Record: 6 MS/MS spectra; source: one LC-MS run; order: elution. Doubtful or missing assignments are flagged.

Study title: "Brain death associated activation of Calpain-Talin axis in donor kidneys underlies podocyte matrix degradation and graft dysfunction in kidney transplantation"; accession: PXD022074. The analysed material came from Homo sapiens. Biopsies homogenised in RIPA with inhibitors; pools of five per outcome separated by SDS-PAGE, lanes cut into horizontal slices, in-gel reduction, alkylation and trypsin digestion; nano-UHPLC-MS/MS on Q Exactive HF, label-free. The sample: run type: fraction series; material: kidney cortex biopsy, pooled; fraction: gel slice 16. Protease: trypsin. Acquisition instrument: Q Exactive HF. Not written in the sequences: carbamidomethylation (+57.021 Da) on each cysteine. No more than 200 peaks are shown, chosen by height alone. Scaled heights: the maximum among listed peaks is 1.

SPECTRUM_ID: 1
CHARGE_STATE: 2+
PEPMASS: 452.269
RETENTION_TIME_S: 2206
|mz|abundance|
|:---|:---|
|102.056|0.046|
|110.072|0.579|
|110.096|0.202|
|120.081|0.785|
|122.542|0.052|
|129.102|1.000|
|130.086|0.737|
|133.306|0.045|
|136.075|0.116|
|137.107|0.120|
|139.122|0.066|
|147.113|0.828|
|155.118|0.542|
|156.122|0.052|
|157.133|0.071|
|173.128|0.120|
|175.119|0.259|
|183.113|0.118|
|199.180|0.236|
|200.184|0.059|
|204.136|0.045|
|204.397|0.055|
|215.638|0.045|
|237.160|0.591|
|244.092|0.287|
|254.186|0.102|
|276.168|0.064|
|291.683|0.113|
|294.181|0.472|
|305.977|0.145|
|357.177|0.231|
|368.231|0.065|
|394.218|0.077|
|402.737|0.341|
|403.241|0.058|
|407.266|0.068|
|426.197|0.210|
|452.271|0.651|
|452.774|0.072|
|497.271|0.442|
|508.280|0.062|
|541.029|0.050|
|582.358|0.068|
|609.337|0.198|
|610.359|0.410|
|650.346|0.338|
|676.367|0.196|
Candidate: (+26)-VKNELFK
Confidence: 90%
Share of listed intensity explained: 63%; Protein: Hydroxyacyl-coenzyme A dehydrogenase, mitochondrial (HADH, Q16836); Protein's organism: Homo sapiens; Neutral mass: 902.523 Da; Residues the ladder does not order: V1-K2
What each peak is: 102.056 = immonium E, 120.081 = immonium F, 129.102 = y1-H2O, 130.086 = y1-NH3, 147.113 = y1, 237.160 = b2-NH3, 244.092 = internal NE, 254.186 = b2, 294.181 = y2, 357.177 = internal NEL, 368.231 = b3, 407.266 = y3, 452.271 = prec++, 452.774 = prec++ iso1, 497.271 = b4, 582.358 = a5, 610.359 = b5, 650.346 = y5

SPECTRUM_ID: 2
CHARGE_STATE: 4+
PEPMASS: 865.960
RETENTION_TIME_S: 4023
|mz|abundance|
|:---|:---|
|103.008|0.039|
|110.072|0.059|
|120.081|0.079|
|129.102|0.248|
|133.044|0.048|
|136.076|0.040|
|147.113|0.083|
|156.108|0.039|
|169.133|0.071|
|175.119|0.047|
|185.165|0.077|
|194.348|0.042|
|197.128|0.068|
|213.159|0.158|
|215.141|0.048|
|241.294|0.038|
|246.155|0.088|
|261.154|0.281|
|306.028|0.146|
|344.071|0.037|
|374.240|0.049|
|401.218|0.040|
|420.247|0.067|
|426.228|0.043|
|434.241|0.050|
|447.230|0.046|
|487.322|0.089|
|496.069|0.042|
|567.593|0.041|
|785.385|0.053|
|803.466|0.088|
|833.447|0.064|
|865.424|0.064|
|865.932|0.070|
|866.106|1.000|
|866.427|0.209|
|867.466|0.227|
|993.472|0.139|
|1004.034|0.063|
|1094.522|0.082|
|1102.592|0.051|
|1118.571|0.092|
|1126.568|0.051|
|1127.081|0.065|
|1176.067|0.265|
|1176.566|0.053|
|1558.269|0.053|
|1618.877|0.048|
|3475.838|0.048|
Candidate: LKDHM(ox)LIPVSMSELEKVDGLLTCCSVLINK via the M+2 peak
Confidence: 80%
Also possible: LKDHMLIPVSM(ox)SELEKVDGLLTCCSVLINK via the M+2 peak, probability 5%
Too few site-determining ions to place the modification firmly.
Protein: N(G),N(G)-dimethylarginine dimethylaminohydrolase 1 (DDAH1, O94760); Protein's organism: Homo sapiens; Neutral mass: 3459.811 Da (M+2 peak)
What each peak is, taking the likeliest candidate: 110.072 = immonium H, 129.102 = y1-H2O, 133.044 = immonium C(cam), 147.113 = y1, 261.154 = y2, 374.240 = y3, 434.241 = b7++, 487.322 = y4, 833.447 = y7, 993.472 = y8, 1094.522 = y9, 1126.568 = b20++

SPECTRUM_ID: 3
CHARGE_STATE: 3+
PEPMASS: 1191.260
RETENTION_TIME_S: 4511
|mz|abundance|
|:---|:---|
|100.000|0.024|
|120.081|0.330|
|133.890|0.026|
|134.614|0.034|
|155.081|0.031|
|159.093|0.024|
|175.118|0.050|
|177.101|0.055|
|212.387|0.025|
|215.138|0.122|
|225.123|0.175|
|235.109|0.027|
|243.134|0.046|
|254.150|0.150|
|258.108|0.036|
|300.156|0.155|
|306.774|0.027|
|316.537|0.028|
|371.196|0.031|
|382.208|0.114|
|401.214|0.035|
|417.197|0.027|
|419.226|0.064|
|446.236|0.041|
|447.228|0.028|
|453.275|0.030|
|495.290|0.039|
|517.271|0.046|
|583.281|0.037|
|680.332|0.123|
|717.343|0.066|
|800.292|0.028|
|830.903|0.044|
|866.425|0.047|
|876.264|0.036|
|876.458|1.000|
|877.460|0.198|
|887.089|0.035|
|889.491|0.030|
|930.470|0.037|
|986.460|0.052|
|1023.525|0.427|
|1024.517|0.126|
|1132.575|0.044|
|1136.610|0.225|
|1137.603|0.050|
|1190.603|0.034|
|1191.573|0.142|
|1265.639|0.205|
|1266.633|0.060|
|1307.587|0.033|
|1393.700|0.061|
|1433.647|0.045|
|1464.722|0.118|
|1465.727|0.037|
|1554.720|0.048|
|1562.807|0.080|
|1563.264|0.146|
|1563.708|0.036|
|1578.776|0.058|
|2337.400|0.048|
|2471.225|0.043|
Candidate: ELGFPGVQIGTHVN(deam)EWDLNAQELFPVYAAAER
Confidence: 45%
Also possible: ELGFPGVQIGTHVNEWDLN(deam)AQELFPVYAAAER, probability 25%; ELGFPGVQ(deam)IGTHVNEWDLNAQELFPVYAAAER, probability 10%; ELGFPGVQIGTHVNEWDLNAQELFPVYAAAER via the M+1 peak, probability 5%
The 1 Da shift has two readings: isotope or deamidation.
Protein: 2-amino-3-carboxymuconate-6-semialdehyde decarboxylase (ACMSD, Q8TDX5); Protein's organism: Homo sapiens; Neutral mass: 3570.758 Da
What each peak is, taking the likeliest candidate: 120.081 = immonium F, 155.081 = internal PG, 159.093 = immonium W, 175.118 = y1, 215.138 = a2, 225.123 = b2-H2O, 235.109 = internal YA, 243.134 = b2, 254.150 = internal PGV, 258.108 = internal QE, 300.156 = b3, 382.208 = internal PGVQ, 401.214 = internal FPGV, 419.226 = a4, 446.236 = y4, 447.228 = b4, 495.290 = internal PGVQI, 517.271 = y5, 583.281 = b6-H2O, 680.332 = y6, 717.343 = b14-NH3++, 876.458 = y8, 877.460 = y8 iso1, 1023.525 = y9, 1136.610 = y10, 1137.603 = y10 iso1, 1265.639 = y11, 1266.633 = y11 iso1, 1307.587 = y23-NH3++, 1393.700 = y12, 1464.722 = y13, 1465.727 = y13 iso1, 1563.264 = y28++, 1578.776 = y14

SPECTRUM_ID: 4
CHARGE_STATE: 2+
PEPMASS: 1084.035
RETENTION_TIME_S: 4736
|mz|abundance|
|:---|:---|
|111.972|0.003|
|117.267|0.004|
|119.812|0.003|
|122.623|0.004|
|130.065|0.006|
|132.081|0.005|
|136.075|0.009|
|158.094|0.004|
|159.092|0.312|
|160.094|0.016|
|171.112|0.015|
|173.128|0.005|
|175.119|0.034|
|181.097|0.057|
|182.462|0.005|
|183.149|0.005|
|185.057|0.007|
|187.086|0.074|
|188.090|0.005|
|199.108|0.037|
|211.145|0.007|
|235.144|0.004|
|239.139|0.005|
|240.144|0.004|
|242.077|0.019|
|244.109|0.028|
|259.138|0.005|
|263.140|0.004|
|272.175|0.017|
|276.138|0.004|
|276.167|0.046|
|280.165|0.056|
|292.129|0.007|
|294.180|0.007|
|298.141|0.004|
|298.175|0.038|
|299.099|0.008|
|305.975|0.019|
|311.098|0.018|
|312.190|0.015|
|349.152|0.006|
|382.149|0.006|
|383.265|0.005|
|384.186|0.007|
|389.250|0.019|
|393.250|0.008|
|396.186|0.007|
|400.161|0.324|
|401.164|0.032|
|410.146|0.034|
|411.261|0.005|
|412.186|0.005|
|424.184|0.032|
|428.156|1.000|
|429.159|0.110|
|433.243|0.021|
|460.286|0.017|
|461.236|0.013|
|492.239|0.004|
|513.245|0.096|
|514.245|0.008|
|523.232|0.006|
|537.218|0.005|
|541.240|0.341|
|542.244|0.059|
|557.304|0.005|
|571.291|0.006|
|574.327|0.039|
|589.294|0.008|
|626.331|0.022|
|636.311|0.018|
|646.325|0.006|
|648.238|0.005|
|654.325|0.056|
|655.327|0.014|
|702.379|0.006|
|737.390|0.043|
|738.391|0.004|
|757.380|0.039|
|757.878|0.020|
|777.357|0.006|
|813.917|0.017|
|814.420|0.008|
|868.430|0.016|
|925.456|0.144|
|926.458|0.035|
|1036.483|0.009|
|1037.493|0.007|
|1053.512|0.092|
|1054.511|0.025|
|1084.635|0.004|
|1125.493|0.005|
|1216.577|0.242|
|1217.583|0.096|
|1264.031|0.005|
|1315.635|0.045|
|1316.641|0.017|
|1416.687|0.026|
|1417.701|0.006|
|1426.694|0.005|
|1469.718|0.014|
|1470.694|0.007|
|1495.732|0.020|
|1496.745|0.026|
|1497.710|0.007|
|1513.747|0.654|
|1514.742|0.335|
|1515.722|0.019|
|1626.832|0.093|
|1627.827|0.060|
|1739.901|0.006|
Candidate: SN(-nh3)GWILPTVYQGMYNAITR
Confidence: 70%
Also possible: something else, probability 30%
Neutral mass: 2166.055 Da
What each peak is: 136.075 = immonium Y, 158.094 = y1-NH3, 159.092 = immonium W, 160.094 = immonium W iso1, 171.112 = internal PT-CO, 175.119 = y1, 181.097 = internal PT-H2O, 183.149 = internal LP-CO, 185.057 = b2, 199.108 = internal PT, 211.145 = internal LP, 235.144 = internal VY-CO, 242.077 = b3, 244.109 = internal GW, 259.138 = y2-NH3, 263.140 = internal VY, 276.167 = y2, 280.165 = internal PTV-H2O, 292.129 = internal YQ, 294.180 = internal LPT-H2O, 298.175 = internal PTV, 312.190 = internal LPT, 349.152 = internal YQG, 389.250 = y3, 400.161 = a4, 401.164 = a4 iso1, 410.146 = b4-H2O, 411.261 = internal LPTV, 428.156 = b4, 429.159 = b4 iso1, 460.286 = y4, 461.236 = internal PTVY, 513.245 = a5, 514.245 = a5 iso1, 523.232 = b5-H2O, 541.240 = b5, 542.244 = b5 iso1, 557.304 = y5-NH3, 574.327 = y5, 589.294 = internal PTVYQ, 626.331 = a6, 636.311 = b6-H2O, 654.325 = b6, 655.327 = b6 iso1, 737.390 = y6, 738.391 = y6 iso1, 757.380 = y13++, 757.878 = y13++ iso1, 813.917 = y14++, 814.420 = y14++ iso1, 868.430 = y7, 925.456 = y8, 926.458 = y8 iso1, 1036.483 = y9-NH3, 1037.493 = y9-NH3 iso1, 1053.512 = y9, 1054.511 = y9 iso1, 1216.577 = y10, 1217.583 = y10 iso1, 1315.635 = y11, 1316.641 = y11 iso1, 1416.687 = y12, 1417.701 = y12 iso1, 1495.732 = y13-H2O, 1496.745 = y13-H2O iso1, 1513.747 = y13, 1514.742 = y13 iso1, 1626.832 = y14, 1627.827 = y14 iso1, 1739.901 = y15

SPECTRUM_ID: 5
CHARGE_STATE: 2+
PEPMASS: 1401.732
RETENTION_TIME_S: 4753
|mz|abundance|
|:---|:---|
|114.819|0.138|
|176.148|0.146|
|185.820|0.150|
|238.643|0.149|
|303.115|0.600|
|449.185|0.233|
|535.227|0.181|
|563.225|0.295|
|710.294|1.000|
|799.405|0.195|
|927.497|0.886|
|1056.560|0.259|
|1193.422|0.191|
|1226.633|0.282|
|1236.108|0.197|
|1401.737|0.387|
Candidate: (+26)-M(ox)FQNFPTELLLSLAVEPLTANFHK
Confidence: 40%
Also possible: something else, probability 60%
Neutral mass: 2801.449 Da
What each peak is: 303.115 = b2-H2O, 449.185 = b3, 563.225 = b4, 710.294 = b5, 927.497 = y8, 1056.560 = y9, 1226.633 = y11

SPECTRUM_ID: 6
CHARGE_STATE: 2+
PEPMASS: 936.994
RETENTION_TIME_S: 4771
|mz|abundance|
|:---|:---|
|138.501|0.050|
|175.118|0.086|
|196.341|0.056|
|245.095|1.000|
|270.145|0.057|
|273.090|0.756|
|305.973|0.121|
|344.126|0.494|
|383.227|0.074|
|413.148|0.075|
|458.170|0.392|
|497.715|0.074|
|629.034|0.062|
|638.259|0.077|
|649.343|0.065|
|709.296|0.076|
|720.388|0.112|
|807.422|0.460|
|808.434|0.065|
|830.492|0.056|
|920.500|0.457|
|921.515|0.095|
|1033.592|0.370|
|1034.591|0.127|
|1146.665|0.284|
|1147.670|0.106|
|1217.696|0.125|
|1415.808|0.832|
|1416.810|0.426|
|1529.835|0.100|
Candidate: (+26)-DMANPTALLLSAVMMLR
Confidence: 85%
Also possible: something else, probability 15%
Share of listed intensity explained: 91%; Protein: Isocitrate dehydrogenase [NAD] subunit alpha, mitochondrial (IDH3A, P50213); Protein's organism: Homo sapiens; Neutral mass: 1871.973 Da; Residues the ladder does not order: D1-M2, P5-T6, V13-L16
What each peak is: 175.118 = y1, 245.095 = a2, 270.145 = internal PTA, 273.090 = b2, 344.126 = b3, 383.227 = internal PTAL, 458.170 = b4, 638.259 = b6-H2O, 649.343 = y5, 709.296 = b7-H2O, 720.388 = y6, 807.422 = y7, 920.500 = y8, 1033.592 = y9, 1034.591 = y9 iso1, 1146.665 = y10, 1147.670 = y10 iso1, 1217.696 = y11, 1415.808 = y13, 1416.810 = y13 iso1, 1529.835 = y14